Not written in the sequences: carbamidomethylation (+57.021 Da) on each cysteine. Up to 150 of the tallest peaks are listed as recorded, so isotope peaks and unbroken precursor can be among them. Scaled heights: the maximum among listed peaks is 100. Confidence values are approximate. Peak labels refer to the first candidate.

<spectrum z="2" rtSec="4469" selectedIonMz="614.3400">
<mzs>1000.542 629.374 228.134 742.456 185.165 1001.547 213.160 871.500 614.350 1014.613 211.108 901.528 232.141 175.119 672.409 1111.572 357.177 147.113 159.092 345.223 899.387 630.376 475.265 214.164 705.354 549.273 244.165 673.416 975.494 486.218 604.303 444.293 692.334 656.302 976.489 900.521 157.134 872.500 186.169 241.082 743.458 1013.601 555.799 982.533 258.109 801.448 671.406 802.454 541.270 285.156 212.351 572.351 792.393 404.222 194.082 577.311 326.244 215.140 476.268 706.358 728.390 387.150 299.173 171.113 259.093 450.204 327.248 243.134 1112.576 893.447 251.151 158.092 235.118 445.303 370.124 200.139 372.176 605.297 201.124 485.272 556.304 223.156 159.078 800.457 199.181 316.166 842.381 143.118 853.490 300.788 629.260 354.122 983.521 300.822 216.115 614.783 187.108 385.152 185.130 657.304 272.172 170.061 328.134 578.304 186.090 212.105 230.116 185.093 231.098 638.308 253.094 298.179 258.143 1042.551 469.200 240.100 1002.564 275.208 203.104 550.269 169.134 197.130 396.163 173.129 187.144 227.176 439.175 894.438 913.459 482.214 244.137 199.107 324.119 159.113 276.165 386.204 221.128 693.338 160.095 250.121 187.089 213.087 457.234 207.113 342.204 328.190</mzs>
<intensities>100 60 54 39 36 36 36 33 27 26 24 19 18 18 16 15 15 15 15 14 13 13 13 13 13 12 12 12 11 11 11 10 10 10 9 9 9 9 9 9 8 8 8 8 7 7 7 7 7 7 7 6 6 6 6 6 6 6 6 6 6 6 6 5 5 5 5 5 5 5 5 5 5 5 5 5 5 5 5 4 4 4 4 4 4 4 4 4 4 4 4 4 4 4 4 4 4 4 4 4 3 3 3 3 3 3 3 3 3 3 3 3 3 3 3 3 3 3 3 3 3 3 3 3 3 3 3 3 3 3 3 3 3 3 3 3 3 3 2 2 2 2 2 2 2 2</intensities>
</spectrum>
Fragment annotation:
1000.542: y9
629.374: y6
228.134: b2
742.456: y7
185.165: VI-CO internal
1001.547: y9 13C
213.160: VI internal
871.500: y8
211.108: b2-NH3
232.141: y2
175.119: y1
1111.572: y10-NH3
357.177: b3
345.223: y3
630.376: y6 13C
214.164: VI internal 13C
486.218: b4
444.293: y4
872.500: y8 13C
186.169: VI-CO internal 13C
241.082: EE-H2O internal
743.458: y7 13C
555.799: y10-H2O++
982.533: y9-H2O
258.109: QE internal
285.156: GQV internal
572.351: y5
215.140: EI-CO internal
387.150: QEE internal
299.173: IGQ internal
171.113: IG internal
259.093: EE internal
243.134: EI internal
1112.576: y10-NH3 13C
158.092: y1-NH3
200.139: a2
372.176: EEI internal
556.304: y10-H2O++ 13C
143.118: IG-CO internal
853.490: y8-H2O
983.521: y9-NH3
230.116: QE-CO internal
231.098: EE-CO internal
638.308: b6-H2O
240.100: QE-H2O internal
Top candidate: VQEEIGQVIGR
Assignment confidence: 0.99
Close rivals: -
Mods: none
Calculated monoisotopic mass: 1226.6619 Da
Error: +2.9 ppm
Intensity explained: 55%
Bonds covered: 9 of 10
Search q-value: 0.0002
Order not shown by the fragments: V1-Q2

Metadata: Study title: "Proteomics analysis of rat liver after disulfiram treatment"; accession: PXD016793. Sample from Rattus norvegicus. Sample details: strain: Sprague-Dawley; material: liver; treatment: none (standard diet alone); dose: 0 mg/kg body weight; medium: standard diet; time: 12 weeks. Digestion enzyme: trypsin. MS/MS on Q Exactive, fragmentation by HCD.